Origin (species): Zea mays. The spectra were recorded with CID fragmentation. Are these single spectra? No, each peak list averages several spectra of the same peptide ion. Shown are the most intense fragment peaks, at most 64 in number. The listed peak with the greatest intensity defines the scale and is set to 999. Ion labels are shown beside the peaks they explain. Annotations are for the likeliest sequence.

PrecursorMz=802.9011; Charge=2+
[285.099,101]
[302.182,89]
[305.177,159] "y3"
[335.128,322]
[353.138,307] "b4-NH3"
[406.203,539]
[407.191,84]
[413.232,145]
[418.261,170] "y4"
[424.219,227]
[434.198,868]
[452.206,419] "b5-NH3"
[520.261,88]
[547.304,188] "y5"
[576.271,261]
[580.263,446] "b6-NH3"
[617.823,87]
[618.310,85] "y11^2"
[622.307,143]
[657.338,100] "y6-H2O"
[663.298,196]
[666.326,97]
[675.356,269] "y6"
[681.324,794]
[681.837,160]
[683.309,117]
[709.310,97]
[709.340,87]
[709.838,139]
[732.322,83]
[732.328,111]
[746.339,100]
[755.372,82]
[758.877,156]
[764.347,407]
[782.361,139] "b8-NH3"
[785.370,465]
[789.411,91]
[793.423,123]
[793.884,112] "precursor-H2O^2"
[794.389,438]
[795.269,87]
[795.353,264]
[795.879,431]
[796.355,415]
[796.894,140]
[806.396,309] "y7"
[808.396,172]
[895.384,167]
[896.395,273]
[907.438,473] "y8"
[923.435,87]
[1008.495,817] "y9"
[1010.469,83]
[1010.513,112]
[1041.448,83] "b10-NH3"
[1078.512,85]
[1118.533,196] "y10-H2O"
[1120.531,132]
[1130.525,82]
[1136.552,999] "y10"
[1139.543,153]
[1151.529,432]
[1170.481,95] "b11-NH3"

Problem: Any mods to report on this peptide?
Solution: None to report.

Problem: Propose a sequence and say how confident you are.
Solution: QPGSVQTTMQELASK
P(correct): 0.99
Close rivals: none found

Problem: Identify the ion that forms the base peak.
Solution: The signal at m/z 1136.552 is annotated y10: the last 10 residues (QTTMQELASK), charge 1+.

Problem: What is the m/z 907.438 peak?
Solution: The signal at m/z 907.438 is annotated y8: the last 8 residues (TMQELASK), charge 1+.